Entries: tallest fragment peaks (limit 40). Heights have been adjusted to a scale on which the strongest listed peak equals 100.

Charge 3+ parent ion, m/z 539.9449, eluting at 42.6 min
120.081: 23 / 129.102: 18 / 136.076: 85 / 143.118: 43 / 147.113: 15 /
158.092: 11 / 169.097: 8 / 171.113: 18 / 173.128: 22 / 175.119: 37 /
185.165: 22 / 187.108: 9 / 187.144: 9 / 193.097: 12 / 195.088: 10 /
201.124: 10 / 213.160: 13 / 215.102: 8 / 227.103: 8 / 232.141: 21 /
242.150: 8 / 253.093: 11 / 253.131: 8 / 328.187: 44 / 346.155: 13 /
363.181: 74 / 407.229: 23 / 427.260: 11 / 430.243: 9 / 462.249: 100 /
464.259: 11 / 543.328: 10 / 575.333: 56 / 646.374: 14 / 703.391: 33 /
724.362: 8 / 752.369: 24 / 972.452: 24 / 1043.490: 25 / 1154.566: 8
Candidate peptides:
1. AVVGHSSGGYGALVMGR: secure
Formula: C69H112N22O21S
Theoretical neutral mass: 1616.8093 Da
Mass error: +2.2 ppm
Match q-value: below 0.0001
From protein: Esterase (MXAN_4392, Q1D458)
Position in protein: 136-152
Measured neutral mass: 1616.813 Da
Matched peaks:
120.081: 23 (?) / 129.102: 18 (?) / 136.076: 85 (immonium Y) / 143.118: 43 (a2) / 147.113: 15 (?) /
158.092: 11 (y1-NH3) / 169.097: 8 (?) / 171.113: 18 (b2) / 173.128: 22 (?) / 175.119: 37 (y1) /
185.165: 22 (int. LV-CO) / 187.108: 9 (?) / 187.144: 9 (?) / 193.097: 12 (?) / 195.088: 10 (int. GH) /
201.124: 10 (?) / 213.160: 13 (int. LV) / 215.102: 8 (?) / 227.103: 8 (?) / 232.141: 21 (y2) /
242.150: 8 (int. GAL) / 253.093: 11 (?) / 253.131: 8 (?) / 328.187: 44 (?) / 346.155: 13 (y3-NH3) /
363.181: 74 (y3) / 407.229: 23 (?) / 427.260: 11 (?) / 430.243: 9 (?) / 462.249: 100 (y4) /
464.259: 11 (b5) / 543.328: 10 (?) / 575.333: 56 (y5) / 646.374: 14 (y6) / 703.391: 33 (y7) /
724.362: 8 (y15²⁺) / 752.369: 24 (b9) / 972.452: 24 (b11) / 1043.490: 25 (b12) / 1154.566: 8 (y12)

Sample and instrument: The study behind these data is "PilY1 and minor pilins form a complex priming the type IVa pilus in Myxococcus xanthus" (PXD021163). Organism: Myxococcus xanthus DK 1622. The sample: strain: DK1622 derivative. The digesting enzyme was trypsin. Measurements were performed with Q Exactive as the instrument.